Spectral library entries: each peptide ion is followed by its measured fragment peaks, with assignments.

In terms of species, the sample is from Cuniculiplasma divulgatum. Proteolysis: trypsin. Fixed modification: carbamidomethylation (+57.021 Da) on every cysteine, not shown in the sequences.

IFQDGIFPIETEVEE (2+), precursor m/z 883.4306
233.162:2(a_2)  259.089:8(y_2-H2O)  277.101:5(y_2)  376.170:3(y_3)
389.216:2(b_3)  414.197:2(QDGI internal)  414.269:1  504.246:2(b_4)
515.283:1  561.268:3(b_5)  570.279:3(PIETE internal)  606.263:3(y_5)
646.353:2(a_6)  669.345:3(PIETEV internal)  674.351:28(b_6)  708.339:2
729.381:2  735.308:3(y_6)  756.375:2  793.427:3(a_7)
798.389:3  804.397:2(b_7-NH3)  810.914:2  816.415:2
821.421:48(b_7)  826.435:1  852.463:2  858.452:3
858.506:3  858.779:3  859.115:2  881.693:3
890.484:3  895.081:1  896.923:3  900.977:13
911.440:2  913.392:2  914.425:2  945.446:56(y_8)
967.429:8  971.594:2  1031.563:3(b_9)  1033.882:2
1034.832:1  1092.515:24(y_9)  1114.497:10  1160.601:2(b_10)
1184.622:2  1205.682:2  1216.152:2  1247.671:1
1248.156:1  1261.646:2(b_11)  1284.599:3  1290.691:3
1297.717:1  1298.710:2  1390.702:6(b_12)  1399.631:5
1489.771:5(b_13)  1490.766:5(b_13 13C)  1511.753:4  1765.864:100(prec)
Estimated confidence: 99%